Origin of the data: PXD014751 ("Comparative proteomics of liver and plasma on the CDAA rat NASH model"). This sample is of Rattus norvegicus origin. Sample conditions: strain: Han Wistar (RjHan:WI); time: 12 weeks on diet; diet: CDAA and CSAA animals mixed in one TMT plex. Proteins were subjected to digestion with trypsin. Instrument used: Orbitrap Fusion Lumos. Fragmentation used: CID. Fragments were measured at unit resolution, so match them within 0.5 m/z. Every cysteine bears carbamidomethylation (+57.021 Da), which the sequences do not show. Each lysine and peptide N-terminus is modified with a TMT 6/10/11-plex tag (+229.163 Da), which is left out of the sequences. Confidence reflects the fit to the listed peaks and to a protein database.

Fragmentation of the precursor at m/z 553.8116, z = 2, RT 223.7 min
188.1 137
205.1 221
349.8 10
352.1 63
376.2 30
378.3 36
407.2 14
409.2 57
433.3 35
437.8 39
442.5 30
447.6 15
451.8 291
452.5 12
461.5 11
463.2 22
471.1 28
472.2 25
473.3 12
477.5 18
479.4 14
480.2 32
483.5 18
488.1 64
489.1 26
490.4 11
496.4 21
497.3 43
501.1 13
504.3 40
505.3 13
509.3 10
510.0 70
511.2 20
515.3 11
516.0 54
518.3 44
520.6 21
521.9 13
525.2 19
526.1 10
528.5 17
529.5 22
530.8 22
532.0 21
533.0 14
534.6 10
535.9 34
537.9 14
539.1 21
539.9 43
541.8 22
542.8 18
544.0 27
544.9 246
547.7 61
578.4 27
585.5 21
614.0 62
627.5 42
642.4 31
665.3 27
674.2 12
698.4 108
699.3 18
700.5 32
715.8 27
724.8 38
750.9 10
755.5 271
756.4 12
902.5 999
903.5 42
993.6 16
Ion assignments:
- 205.1: y1
- 352.1: y2
- 409.2: y3
- 480.2: y4
- 665.3: y6
- 442.5: b2
- 627.5: b4
- 698.4: b5
- 755.5: b6
- 902.5: b7
- 188.1: y1-NH3
- 544.9: parent-H2O²⁺
- 699.3: b5 13C
- 756.4: b6 13C
- 903.5: b7 13C
Potential peptides:
#1 IVNAAGFW (99%)
Modifications: only the fixed ones | Formula: C51[13C]4H80N11[15N]O12 | Monoisotopic mass: 1105.6123 Da | Error: -3.3 ppm | Explained intensity: 57% | Cleavages seen: 5 of 7 | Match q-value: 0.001 | Source protein: Dimethylglycine dehydrogenase, mitochondrial (Dmgdh, Q63342) | Residues: 237-244 | Measured neutral mass: 1105.609 Da | Cleavage: one end was not made by the enzyme